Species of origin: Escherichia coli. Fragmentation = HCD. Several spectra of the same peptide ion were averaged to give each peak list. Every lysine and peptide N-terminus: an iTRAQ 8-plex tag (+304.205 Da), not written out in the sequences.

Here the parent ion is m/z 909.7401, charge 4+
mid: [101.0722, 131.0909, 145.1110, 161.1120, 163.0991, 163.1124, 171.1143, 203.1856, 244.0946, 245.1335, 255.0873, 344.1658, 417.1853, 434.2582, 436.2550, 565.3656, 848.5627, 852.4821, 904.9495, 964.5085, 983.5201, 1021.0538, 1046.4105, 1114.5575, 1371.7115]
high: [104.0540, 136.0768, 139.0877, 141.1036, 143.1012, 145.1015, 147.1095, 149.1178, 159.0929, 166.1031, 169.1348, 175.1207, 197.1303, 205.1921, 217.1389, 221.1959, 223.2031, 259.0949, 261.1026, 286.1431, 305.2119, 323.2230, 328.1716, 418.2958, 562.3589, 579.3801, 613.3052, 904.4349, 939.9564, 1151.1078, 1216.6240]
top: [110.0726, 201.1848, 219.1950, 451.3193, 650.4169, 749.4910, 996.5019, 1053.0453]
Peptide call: EQM[+15.9949]SAAGFTLAGADHAIIPVMLGDAVVAQK
Estimated probability: 90%
Taxon: Escherichia coli
Residues whose order the peaks leave open: Q2-H15, P19-V20, L22-A25
Identified fragments: 101.0722 [Q immonium] | 104.0540 [M immonium] | 110.0726 [H immonium] | 169.1348 [int PV-CO] | 171.1143 [int LG] | 197.1303 [int PV] | 217.1389 [int ML-CO] | 244.0946 [int GAD] | 245.1335 [int ML] | 286.1431 [int LGD] | 305.2119 [intact tag] | 328.1716 [int PVM] | 417.1853 [int MLGD] | 434.2582 [b1] | 451.3193 [y1] | 562.3589 [y2-NH3] | 579.3801 [y2] | 613.3052 [int PVMLGD] | 650.4169 [y3] | 749.4910 [y4] | 848.5627 [y5] | 904.4349 [b15++] | 904.9495 [b15++ isotope] | 939.9564 [b16++] | 996.5019 [b17++] | 1053.0453 [b18++] | 1151.1078 [b20++] | 1216.6240 [b21++]